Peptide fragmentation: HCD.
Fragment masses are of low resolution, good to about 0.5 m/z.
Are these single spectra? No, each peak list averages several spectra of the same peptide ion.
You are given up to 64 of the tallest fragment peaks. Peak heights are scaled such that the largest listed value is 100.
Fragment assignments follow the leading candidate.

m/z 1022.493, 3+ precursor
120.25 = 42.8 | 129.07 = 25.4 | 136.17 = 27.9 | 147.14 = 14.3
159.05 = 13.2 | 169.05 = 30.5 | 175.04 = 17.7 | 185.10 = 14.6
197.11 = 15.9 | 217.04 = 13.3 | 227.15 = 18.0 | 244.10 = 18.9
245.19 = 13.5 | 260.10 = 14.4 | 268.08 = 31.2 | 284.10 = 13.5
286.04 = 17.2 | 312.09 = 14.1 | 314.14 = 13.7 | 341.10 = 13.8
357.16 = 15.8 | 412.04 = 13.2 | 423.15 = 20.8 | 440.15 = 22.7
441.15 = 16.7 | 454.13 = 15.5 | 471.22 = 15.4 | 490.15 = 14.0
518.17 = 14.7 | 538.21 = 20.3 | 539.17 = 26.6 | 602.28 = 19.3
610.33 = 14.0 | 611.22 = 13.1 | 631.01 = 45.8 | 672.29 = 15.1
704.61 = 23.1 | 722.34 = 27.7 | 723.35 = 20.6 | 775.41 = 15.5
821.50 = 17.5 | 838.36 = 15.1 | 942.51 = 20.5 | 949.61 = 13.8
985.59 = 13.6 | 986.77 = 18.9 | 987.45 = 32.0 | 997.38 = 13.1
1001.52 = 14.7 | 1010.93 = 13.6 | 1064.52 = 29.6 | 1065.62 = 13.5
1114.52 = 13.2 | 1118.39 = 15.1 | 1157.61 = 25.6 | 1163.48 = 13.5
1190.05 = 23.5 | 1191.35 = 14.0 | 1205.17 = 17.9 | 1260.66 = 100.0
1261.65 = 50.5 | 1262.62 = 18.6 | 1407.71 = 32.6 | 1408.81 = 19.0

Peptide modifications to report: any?
Yes, this peptide has oxidation on M14.

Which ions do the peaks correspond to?
147.14 (y1), 260.10 (y2), 423.15 (y3), 538.21 (y4), 722.34 (y6), 821.50 (y7), 949.61 (y8), 1064.52 (y9), 1260.66 (y11), 631.01 (y11 2+), 1407.71 (y12), 286.04 (b3), 357.16 (b4), 471.22 (b5), 602.28 (b6), 1001.52 (b19 2+), 129.07 (y1-H2O), 985.59 (y18-H2O 2+), 268.08 (b3-H2O), 672.29 (b7-NH3), 1163.48 (y10 or b22-H2O 2+), 120.25 (imm(F)), 136.17 (imm(Y)), 1065.62 (y9 13C), 1261.65 (y11 13C), 1408.81 (y12 13C)

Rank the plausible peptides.
ATIANMSPEYGATM(+15.99)GFFPVDQVALDYLK
Confidence: fairly high, 95%